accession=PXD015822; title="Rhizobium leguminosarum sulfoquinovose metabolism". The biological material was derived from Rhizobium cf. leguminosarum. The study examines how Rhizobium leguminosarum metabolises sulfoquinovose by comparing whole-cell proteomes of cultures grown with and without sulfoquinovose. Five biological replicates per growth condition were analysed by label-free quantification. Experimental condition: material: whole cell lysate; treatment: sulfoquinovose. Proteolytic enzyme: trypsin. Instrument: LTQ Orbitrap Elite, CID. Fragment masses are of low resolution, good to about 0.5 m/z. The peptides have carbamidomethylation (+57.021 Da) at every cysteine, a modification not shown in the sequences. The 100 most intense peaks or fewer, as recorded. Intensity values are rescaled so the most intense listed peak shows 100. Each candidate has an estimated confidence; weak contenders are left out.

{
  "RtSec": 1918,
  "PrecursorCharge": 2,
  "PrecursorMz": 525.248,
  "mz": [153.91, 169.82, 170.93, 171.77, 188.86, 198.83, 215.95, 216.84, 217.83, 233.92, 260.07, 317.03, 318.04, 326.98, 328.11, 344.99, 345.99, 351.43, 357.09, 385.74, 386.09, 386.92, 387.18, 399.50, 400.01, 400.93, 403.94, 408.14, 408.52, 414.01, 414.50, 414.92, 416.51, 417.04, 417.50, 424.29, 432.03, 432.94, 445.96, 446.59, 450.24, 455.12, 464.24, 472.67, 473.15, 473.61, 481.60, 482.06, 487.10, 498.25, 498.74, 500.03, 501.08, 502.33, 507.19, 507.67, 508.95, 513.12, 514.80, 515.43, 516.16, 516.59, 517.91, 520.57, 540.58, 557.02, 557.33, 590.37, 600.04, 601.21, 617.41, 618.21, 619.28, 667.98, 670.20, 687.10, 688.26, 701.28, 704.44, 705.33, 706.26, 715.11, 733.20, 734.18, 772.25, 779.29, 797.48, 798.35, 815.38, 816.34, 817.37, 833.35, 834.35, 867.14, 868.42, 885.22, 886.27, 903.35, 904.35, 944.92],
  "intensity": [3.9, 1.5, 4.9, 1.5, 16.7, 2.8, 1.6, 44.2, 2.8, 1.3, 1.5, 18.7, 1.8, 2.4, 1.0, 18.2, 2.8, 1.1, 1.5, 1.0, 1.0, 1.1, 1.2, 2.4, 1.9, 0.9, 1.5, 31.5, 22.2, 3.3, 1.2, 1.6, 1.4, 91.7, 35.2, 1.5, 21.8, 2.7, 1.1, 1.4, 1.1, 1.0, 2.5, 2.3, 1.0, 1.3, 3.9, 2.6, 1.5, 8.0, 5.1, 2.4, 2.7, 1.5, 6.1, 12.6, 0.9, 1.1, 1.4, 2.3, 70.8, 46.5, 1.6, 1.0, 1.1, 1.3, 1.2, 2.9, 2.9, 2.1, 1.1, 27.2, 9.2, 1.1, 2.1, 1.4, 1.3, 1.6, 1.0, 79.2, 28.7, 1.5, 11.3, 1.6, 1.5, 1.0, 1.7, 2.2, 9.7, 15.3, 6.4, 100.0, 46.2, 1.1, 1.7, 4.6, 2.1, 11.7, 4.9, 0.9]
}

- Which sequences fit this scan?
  {"SEQSWDGLK": "confident"}

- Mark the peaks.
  [(188.86, "a(2)"), (198.83, "b(2)-18"), (216.84, "b(2) or y(4)(2+)"), (317.03, "y(3) or a(3)"), (326.98, "b(3)-18"), (344.99, "b(3)"), (417.04, "y(7)(2+)"), (432.03, "b(4) or y(4)"), (481.60, "y(8)(2+)"), (516.16, "precursor-18(2+)"), (618.21, "y(5) or b(5)"), (705.33, "y(6)"), (706.26, "y(6) 13C"), (733.20, "b(6)"), (734.18, "b(6) 13C"), (815.38, "y(7)-18"), (816.34, "y(7)-17"), (817.37, "y(7)-17 13C"), (833.35, "y(7)"), (834.35, "y(7) 13C"), (885.22, "b(8)-18"), (903.35, "b(8)"), (904.35, "b(8) 13C")]

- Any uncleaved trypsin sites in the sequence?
  No missed sites.

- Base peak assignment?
  The peak at m/z 833.35 belongs to y(7), i.e. the last 7 residues (QSWDGLK), charge 1+.

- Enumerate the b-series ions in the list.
  b3, b6 and b8.

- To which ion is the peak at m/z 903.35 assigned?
  m/z 903.35 = b(8); the first 8 residues (SEQSWDGL), charge 1+.